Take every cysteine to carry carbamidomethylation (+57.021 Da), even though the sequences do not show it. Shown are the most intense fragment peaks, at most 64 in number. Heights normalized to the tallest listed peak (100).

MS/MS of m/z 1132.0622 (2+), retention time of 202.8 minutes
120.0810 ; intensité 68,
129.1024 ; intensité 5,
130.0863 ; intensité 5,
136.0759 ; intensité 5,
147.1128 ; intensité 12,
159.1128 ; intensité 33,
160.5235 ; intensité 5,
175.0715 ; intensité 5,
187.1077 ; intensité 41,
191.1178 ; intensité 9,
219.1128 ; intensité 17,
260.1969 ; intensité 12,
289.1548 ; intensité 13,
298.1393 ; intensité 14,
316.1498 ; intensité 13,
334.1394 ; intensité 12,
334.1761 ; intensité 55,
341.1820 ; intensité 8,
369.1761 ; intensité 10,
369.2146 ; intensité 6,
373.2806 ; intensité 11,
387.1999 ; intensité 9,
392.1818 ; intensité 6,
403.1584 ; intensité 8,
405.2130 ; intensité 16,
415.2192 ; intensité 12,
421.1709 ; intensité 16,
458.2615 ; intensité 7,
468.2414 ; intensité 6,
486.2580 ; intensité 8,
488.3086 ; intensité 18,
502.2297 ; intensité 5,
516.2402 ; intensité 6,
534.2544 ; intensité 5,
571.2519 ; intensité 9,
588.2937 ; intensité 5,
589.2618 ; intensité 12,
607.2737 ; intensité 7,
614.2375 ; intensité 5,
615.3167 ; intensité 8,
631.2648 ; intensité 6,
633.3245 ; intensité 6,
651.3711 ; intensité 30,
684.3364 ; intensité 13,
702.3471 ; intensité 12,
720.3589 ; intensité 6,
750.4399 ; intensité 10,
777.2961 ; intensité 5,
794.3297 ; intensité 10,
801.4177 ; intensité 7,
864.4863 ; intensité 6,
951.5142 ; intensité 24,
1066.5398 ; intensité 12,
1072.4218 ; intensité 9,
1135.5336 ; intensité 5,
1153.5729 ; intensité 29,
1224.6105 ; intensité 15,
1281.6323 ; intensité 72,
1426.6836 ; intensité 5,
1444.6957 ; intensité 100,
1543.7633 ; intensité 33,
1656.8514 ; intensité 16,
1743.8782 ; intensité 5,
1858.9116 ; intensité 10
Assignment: SVFAN[Deamidated]SLVYGASDSNVYDLLK
Chance of being right: 0.99
Mods: deamidation on N5
Formula: C102H155N23O35
Intensity explained: 83%
Backbone bonds with an ion: 19 of 20
Protein's organism: Homo sapiens
Precursor neutral mass: 2262.110 Da
Stretches of unproven order: S1-V2
Fragment annotation:
  120.0810 immonium F
  129.1024 y1-18
  130.0863 y1-17
  136.0759 immonium Y
  147.1128 y1
  159.1128 a2
  187.1077 b2
  191.1178 int. FA-28
  219.1128 int. FA
  260.1969 y2
  298.1393 int. N[Deamidated]SL-18
  316.1498 int. N[Deamidated]SL
  334.1394 int. FAN[Deamidated]
  334.1761 b3
  373.2806 y3
  387.1999 b4-18
  392.1818 int. YDL
  405.2130 b4
  415.2192 int. N[Deamidated]SLV
  421.1709 int. FAN[Deamidated]S
  488.3086 y4
  502.2297 b5-18
  589.2618 b6-18
  607.2737 b6
  651.3711 y5
  702.3471 b7-18
  720.3589 b7
  750.4399 y6
  801.4177 b8-18
  864.4863 y7
  951.5142 y8
  1066.5398 y9
  1153.5729 y10
  1224.6105 y11
  1281.6323 y12
  1426.6836 y13-18
  1444.6957 y13
  1543.7633 y14
  1656.8514 y15
  1743.8782 y16
  1858.9116 y17

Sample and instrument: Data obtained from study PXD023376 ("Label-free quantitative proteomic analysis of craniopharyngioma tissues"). The sample comes from Homo sapiens. Label-free proteomic comparison of the two craniopharyngioma subtypes, adamantinomatous (ACP) and papillary (PCP), using frozen tumor tissue. Six ACP and six PCP tumors were each analysed by single-run LC-MS/MS to find subtype-associated protein changes. Recorded for this sample: material: tumor tissue; clinical group: adamantinomatous craniopharyngioma. The protein sample was treated with trypsin for digestion. Fragmentation was carried out by HCD, with Q Exactive Plus as the instrument.